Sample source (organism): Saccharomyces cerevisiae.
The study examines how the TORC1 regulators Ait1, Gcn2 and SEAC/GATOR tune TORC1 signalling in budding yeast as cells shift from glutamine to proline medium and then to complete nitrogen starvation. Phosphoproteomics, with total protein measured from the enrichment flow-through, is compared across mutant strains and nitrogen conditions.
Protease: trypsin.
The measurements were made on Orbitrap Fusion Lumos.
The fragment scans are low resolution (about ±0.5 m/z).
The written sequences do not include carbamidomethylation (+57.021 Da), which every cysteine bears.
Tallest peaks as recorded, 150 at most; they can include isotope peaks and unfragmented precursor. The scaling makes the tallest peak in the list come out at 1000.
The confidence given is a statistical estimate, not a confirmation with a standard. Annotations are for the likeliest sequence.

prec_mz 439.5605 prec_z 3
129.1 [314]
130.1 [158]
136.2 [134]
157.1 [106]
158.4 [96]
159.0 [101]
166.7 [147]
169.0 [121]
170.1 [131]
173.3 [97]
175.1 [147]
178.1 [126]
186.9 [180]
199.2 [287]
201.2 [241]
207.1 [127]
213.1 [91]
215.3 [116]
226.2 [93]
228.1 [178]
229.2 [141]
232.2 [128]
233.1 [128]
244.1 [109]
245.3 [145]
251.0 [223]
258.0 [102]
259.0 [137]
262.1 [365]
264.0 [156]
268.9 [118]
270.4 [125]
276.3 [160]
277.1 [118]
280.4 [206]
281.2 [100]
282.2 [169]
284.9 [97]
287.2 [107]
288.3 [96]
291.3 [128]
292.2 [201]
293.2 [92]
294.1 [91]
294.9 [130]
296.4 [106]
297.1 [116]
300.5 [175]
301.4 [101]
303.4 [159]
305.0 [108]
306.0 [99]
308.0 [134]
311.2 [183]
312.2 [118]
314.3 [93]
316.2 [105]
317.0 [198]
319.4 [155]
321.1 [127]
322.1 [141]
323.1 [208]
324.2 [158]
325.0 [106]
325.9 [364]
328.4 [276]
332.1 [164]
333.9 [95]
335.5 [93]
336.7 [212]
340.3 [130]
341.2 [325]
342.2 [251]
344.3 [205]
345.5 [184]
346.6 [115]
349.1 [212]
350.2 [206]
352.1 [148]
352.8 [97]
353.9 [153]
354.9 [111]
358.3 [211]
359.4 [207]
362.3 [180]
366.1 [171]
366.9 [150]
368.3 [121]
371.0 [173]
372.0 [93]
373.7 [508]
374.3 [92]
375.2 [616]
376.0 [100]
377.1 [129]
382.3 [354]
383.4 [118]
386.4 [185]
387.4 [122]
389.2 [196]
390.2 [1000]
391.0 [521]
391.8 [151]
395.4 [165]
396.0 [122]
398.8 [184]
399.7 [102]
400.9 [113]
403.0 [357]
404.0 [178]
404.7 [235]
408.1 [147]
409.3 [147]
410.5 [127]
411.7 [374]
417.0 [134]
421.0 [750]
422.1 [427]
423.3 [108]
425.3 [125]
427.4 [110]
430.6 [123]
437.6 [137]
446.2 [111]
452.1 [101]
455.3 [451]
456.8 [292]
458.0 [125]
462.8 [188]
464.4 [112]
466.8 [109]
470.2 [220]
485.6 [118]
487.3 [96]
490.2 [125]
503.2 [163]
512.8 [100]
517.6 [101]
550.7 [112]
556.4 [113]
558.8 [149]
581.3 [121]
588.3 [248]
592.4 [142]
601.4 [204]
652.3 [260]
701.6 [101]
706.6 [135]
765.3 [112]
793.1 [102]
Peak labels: 175.1 [y1 +R], 262.1 [y2 +S], 375.2 [y3 +I], 490.2 [y4 +D], 341.2 [b3 +RAL], 455.3 [b4 +N], 129.1 [a1], 228.1 [b2 or b4(2+)]
Rank 1: RALNENEDISR - 95%
Modified residues: none
Elemental formula: C52H89N19O21
Error: +8.8 ppm
Bond coverage: 6 of 10
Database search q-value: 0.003
Protein match: Vacuolar protein-sorting-associated protein 46 (DID2, P69771)
Residues the ladder does not order: R1-L3, E5-E7